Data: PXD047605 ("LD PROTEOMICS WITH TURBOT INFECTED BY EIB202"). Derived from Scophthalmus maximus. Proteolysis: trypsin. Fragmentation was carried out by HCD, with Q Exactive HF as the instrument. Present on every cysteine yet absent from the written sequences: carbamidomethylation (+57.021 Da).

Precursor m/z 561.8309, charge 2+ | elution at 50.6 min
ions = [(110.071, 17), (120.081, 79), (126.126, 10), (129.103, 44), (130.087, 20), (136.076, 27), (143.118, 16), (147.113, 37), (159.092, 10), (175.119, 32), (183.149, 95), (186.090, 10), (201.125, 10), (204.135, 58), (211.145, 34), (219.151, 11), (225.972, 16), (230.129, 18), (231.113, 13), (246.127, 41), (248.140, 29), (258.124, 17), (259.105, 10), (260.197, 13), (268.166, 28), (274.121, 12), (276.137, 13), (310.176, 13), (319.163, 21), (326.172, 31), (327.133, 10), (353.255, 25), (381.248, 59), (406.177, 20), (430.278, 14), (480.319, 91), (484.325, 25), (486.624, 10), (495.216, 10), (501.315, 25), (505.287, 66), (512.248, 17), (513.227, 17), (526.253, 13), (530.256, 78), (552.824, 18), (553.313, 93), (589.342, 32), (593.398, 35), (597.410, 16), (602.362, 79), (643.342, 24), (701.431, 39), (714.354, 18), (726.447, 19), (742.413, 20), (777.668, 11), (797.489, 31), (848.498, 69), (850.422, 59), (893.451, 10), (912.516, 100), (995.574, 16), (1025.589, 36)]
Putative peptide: PLDAEIPVLR
Conf.: almost certain, 99%
Mods: none
Formula: C51H87N13O15
Theoretical neutral mass: 1121.6445 Da
Precursor mass error: +2.5 ppm
Matched intensity: 26%
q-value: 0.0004
Precursor neutral mass: 1121.647 Da
Peak annotations: 175.119 y1, 183.149 a2, 211.145 b2, 326.172 b3, 484.325 y4, 526.253 b5, 552.824 precursor-H2O++, 553.313 precursor-NH3++, 597.410 y5, 726.447 y6, 797.489 y7, 912.516 y8